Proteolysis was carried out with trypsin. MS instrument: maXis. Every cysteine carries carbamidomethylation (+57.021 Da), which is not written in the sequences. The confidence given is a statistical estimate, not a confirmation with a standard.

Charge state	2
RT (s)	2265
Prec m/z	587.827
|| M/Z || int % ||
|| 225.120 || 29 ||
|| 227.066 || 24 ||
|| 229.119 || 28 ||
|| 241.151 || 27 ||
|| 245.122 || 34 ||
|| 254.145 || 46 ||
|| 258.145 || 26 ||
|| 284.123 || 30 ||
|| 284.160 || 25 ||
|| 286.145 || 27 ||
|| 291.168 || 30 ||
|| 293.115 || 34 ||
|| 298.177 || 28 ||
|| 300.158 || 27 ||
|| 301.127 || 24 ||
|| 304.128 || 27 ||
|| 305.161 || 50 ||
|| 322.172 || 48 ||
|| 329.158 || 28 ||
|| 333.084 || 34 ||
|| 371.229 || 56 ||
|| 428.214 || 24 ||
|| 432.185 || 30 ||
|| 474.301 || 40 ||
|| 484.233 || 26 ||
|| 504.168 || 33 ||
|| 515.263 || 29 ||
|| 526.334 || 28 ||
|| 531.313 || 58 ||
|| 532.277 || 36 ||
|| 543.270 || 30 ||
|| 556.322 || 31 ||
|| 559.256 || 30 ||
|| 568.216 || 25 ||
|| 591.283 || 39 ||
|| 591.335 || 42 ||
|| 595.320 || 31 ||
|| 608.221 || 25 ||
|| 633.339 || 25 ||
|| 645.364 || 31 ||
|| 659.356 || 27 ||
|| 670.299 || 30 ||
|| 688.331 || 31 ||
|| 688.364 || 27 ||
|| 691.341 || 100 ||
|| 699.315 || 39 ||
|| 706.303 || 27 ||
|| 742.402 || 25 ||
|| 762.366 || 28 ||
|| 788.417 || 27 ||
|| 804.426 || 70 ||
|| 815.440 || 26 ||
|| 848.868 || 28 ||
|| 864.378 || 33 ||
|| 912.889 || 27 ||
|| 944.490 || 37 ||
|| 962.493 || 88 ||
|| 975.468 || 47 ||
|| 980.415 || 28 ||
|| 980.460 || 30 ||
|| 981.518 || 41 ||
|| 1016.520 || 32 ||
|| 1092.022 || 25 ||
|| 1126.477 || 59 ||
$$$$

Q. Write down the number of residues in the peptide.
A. The peptide has 11 residues.

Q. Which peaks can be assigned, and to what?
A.
mz,ion
258.145,VGT internal
333.084,CGD internal
371.229,b4
531.313,y5
691.341,y6
804.426,y7
944.490,y9-H2O
962.493,y9

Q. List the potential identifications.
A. IVGTLCGDLVK (0.99)